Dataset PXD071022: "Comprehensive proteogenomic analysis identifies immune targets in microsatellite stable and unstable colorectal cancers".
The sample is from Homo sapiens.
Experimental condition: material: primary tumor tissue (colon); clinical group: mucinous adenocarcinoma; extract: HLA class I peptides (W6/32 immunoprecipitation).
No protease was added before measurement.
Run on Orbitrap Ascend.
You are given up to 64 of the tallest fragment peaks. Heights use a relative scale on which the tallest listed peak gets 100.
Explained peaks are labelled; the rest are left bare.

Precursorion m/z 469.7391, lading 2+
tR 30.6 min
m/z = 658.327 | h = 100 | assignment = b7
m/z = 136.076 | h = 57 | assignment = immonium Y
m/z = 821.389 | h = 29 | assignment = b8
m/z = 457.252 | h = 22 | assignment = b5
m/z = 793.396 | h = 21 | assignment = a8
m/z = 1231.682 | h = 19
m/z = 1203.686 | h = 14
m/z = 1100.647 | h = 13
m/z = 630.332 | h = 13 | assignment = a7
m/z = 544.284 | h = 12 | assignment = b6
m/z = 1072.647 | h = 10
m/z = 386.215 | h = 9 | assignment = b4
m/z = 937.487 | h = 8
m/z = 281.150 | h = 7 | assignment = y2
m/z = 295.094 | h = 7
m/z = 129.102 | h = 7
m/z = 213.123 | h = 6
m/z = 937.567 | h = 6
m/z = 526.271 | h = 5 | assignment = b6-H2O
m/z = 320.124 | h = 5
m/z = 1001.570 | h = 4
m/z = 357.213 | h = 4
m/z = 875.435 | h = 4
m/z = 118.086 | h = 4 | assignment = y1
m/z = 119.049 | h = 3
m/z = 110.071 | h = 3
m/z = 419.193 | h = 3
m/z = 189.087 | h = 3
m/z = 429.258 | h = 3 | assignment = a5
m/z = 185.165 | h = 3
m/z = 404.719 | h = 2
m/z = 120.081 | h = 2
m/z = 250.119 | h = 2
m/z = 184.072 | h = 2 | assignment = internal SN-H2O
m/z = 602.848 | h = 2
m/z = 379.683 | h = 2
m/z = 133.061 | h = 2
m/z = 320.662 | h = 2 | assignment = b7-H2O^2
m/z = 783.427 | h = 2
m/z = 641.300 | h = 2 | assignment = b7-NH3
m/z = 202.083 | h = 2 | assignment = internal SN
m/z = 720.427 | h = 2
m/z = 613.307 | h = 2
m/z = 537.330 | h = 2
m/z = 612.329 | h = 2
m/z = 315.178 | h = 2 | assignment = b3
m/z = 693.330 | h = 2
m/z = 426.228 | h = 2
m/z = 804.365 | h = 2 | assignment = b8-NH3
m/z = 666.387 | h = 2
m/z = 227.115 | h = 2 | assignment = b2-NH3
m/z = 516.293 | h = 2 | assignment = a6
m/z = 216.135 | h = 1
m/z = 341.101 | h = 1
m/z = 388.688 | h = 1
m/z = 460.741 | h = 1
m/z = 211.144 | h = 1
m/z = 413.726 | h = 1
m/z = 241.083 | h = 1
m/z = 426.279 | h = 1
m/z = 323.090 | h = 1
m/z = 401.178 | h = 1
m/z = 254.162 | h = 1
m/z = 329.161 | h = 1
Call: RSAAASNYV (prob. 99%)
Chemical formula: C39H63N13O14 | Calculated monoisotopic mass: 937.4617 Da | Precursor mass error: +2.0 ppm | Cleavages seen: 6 of 8 | Protein: Claudin-4 (CLDN4, O14493)